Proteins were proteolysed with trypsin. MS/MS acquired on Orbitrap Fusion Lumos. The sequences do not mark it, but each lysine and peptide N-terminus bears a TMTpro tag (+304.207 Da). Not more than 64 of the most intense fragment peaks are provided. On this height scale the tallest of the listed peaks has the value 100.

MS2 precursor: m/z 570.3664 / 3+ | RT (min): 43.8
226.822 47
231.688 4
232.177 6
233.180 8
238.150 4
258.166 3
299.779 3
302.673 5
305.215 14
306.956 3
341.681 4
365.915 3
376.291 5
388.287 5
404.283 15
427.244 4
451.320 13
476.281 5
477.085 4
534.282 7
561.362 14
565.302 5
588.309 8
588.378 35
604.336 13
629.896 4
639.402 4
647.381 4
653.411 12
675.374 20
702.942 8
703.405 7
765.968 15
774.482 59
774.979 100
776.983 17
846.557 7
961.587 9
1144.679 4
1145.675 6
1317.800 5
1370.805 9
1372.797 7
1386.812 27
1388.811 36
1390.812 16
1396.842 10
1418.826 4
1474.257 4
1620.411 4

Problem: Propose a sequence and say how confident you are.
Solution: VGIKDHK, probability 95%

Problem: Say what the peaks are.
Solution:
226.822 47 none
231.688 4 none
232.177 6 none
233.180 8 none
238.150 4 none
258.166 3 none
299.779 3 none
302.673 5 none
305.215 14 cleaved tag
306.956 3 none
341.681 4 none
365.915 3 none
376.291 5 a1
388.287 5 none
404.283 15 b1
427.244 4 none
451.320 13 y1
476.281 5 none
477.085 4 none
534.282 7 none
561.362 14 b5^2
565.302 5 none
588.309 8 none
588.378 35 y2
604.336 13 none
629.896 4 b6^2
639.402 4 none
647.381 4 none
653.411 12 y6^2
675.374 20 none
702.942 8 none
703.405 7 y3
765.968 15 none
774.482 59 none
774.979 100 none
776.983 17 none
846.557 7 none
961.587 9 none
1144.679 4 none
1145.675 6 none
1317.800 5 none
1370.805 9 none
1372.797 7 none
1386.812 27 none
1388.811 36 none
1390.812 16 none
1396.842 10 none
1418.826 4 none
1474.257 4 none
1620.411 4 none

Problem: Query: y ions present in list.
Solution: y1, y2, y3 and y6.

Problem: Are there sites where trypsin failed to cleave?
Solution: Missed after K4; count 1.